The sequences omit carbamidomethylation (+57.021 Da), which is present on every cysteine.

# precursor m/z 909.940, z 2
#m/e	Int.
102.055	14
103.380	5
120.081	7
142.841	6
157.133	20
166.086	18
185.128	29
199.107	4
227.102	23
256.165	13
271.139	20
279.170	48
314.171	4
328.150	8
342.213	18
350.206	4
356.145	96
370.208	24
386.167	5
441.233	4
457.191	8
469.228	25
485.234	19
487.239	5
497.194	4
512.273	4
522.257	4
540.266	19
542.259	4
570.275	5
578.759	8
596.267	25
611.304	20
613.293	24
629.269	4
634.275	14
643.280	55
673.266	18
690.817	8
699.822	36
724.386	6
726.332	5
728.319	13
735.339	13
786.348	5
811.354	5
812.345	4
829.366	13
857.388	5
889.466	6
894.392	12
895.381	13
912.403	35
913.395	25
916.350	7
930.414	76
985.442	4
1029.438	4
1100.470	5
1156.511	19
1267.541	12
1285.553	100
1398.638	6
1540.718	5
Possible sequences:
* VGNVDGADTTPEELAALF (confidence 99%)
Modifications: none | Molecular formula: C79H123N19O30 | Theoretical neutral mass: 1817.8683 Da | Intensity explained: 76% | Cleavages seen: 14 of 17 | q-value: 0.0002 | Taxon: Homo sapiens | Measured neutral mass: 1817.865 Da | Stretches of unproven order: V1-N3, P11-E12
Identified fragments: b13 = 1285.553, int PEE = 356.145, b10 = 930.414, y2 = 279.170, b10-H2O = 912.403, int LA = 185.128, int PEEL = 469.228, b7-NH3 = 596.267, b10-NH3 = 913.395, b7 = 613.293, b4 = 370.208, int PE = 227.102, int LA-CO = 157.133, b3 = 271.139, int PEELAA = 611.304, b12 = 1156.511, int PEELA = 540.266, b5 = 485.234, y1 = 166.086, a4 = 342.213, immonium E = 102.055, int LAA = 256.165, b8 = 728.319, b9 = 829.366, b13-H2O = 1267.541, int TPE = 328.150, int TPEE = 457.191, immonium F = 120.081, b14 = 1398.638, y8 = 889.466, b9-H2O = 811.354, int GNVD = 386.167, b16 = 1540.718, b9-NH3 = 812.345, int ELA = 314.171, int TP = 199.107, y3 = 350.206, b6 = 542.259

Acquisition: Species of origin: Homo sapiens. Experimental condition: material: prefrontal cortex, sarkosyl-insoluble filament extract; clinical group: FTLD-TDP type C; extract: sarkosyl-insoluble, chymotrypsin digest; fraction: 2. The proteins had been digested by chymotrypsin. The measurements used Q Exactive Plus as the mass spectrometer and HCD for fragmentation.